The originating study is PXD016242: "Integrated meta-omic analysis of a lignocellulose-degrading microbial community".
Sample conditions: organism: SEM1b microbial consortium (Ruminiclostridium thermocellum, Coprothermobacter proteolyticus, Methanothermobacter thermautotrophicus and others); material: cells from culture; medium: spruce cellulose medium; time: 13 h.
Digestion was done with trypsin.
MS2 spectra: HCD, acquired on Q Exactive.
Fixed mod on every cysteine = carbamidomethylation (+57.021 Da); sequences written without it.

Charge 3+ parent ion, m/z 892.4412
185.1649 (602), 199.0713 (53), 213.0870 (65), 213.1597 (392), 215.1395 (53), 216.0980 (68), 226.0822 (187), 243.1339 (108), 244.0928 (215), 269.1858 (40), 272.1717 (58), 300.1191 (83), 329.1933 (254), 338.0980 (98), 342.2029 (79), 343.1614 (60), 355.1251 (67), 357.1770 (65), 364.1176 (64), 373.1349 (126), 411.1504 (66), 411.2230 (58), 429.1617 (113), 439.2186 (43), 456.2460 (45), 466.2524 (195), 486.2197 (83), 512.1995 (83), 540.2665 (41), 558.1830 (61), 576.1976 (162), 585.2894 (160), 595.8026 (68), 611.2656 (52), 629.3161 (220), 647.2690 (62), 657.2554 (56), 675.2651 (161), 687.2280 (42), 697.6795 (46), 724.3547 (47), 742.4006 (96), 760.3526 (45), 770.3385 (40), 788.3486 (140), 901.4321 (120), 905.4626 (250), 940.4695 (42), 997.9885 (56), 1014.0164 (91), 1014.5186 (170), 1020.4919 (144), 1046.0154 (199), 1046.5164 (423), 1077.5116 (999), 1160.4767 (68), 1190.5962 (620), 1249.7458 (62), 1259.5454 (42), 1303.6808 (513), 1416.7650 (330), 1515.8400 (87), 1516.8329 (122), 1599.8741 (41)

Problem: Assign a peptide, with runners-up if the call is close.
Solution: VLENEPDSEM[Oxidation]VLLLGDYLYHGPR
Match probability: 99%

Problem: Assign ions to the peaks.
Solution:
185.1649  a2
213.0870  internal PD
213.1597  b2
215.1395  internal LE-CO
216.0980  internal EN-CO
226.0822  internal EN-H2O
243.1339  internal LE
244.0928  internal EN
272.1717  y2
300.1191  internal PDS
329.1933  y3
342.2029  b3
355.1251  internal ENE-H2O
357.1770  internal LEN
364.1176  internal SEM[Oxidation]
373.1349  internal ENE
429.1617  internal EPDS
439.2186  b4-NH3
456.2460  b4
466.2524  y4
486.2197  internal LENE
576.1976  internal PDSEM[Oxidation]
585.2894  b5
595.8026  y10++
629.3161  y5
675.2651  internal PDSEM[Oxidation]V
742.4006  y6
905.4626  y7
1014.0164  y18-CH4SO++
1014.5186  y18-CH4SO++ isotope
1020.4919  y8
1046.0154  y18++
1046.5164  y18++ isotope
1077.5116  y9
1160.4767  b10
1190.5962  y10
1259.5454  b11
1303.6808  y11
1416.7650  y12
1515.8400  y13
1516.8329  y13 isotope